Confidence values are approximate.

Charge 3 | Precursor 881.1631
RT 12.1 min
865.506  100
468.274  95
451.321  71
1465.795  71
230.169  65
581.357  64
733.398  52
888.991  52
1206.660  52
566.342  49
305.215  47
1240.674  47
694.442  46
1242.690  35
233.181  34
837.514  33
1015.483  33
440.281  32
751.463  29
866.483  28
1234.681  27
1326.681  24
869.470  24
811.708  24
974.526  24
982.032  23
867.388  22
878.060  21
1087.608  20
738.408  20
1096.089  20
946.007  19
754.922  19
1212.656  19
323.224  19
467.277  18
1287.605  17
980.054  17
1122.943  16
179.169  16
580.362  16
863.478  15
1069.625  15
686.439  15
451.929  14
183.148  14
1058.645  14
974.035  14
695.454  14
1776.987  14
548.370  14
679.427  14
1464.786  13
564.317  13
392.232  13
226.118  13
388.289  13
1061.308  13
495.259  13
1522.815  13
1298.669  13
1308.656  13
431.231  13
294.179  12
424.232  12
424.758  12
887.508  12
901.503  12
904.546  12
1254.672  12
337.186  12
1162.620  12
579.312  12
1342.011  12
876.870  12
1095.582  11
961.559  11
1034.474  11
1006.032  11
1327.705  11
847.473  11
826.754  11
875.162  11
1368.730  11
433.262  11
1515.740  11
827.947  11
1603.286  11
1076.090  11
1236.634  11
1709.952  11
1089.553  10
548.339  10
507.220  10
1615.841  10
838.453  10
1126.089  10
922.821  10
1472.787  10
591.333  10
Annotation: nothing assigned
Best hit: no reliable match
Measured neutral mass: 2640.467 Da

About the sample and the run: organism=Homo sapiens. Sample conditions: run type: fraction series; material: spinal cord tissue; extract: high-pH reversed-phase peptide fraction; fraction: 23. The digest was prepared with trypsin. Setup: Orbitrap Astral, HCD.